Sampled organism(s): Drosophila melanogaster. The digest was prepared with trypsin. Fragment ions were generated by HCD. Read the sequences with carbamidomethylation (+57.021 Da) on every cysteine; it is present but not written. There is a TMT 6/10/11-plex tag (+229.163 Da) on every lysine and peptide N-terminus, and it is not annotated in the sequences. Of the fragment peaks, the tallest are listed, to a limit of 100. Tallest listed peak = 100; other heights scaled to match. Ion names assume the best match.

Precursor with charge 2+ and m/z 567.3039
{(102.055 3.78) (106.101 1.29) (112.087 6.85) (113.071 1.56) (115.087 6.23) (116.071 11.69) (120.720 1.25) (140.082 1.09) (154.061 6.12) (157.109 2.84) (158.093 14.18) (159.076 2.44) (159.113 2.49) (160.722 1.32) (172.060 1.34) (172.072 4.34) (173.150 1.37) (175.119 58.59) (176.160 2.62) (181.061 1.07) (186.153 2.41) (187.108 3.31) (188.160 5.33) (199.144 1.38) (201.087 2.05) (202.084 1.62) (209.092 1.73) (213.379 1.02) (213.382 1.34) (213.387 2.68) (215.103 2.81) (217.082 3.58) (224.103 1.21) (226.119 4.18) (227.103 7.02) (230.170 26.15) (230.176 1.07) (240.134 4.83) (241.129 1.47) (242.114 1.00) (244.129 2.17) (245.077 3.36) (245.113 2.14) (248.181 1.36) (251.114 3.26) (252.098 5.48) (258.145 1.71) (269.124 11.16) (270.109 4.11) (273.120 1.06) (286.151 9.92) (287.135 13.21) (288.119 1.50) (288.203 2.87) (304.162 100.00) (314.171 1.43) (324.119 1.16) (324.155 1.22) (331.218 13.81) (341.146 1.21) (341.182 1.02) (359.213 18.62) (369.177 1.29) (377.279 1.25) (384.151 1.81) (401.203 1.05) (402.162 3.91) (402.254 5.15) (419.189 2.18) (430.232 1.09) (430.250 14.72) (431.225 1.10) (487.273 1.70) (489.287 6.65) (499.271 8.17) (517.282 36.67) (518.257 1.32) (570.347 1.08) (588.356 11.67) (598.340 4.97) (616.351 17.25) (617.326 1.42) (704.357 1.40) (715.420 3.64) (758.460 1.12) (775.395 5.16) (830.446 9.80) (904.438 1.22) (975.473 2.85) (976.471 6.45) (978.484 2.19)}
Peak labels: 175.12 -> y1 +R, 304.16 -> y2 +E, 419.19 -> y3 +D, 518.26 -> y4 +V, 617.33 -> y5 +V, 704.36 -> y6 +S, 775.40 -> y7 +A, 359.21 -> b1 +E, 430.25 -> b2 +A, 517.28 -> b3 +S, 616.35 -> b4 +V, 715.42 -> b5 +V, 830.45 -> b6 +D, 157.11 -> y1-H2O, 158.09 -> y1-NH3, 286.15 -> y2-H2O, 287.14 -> y2-NH3, 402.16 -> y3-NH3, 499.27 -> b3-H2O, 598.34 -> b4-H2O, 331.22 -> a1, 402.25 -> a2, 489.29 -> a3, 588.36 -> a4, 159.08 -> internal AS, 159.11 -> internal SV-CO, 187.11 -> internal SV, 199.14 -> internal VV, 215.10 -> internal VD, 217.08 -> internal DE-CO, 240.13 -> internal ASV-H2O, 245.08 -> internal DE, 258.15 -> internal ASV, 314.17 -> internal VVD, 401.20 -> internal SVVD, 102.06 -> immonium E, 112.09 -> immonium R-NH3, 230.17 -> whole tag
Assignment: EASVVDER
Estimated probability: 0.99
Modifications: only the fixed ones; Elemental formula: C44[13C]4H81N12[15N]O18; Calculated monoisotopic mass: 1132.5927 Da; Error: +0.5 ppm; Intensity explained: 76%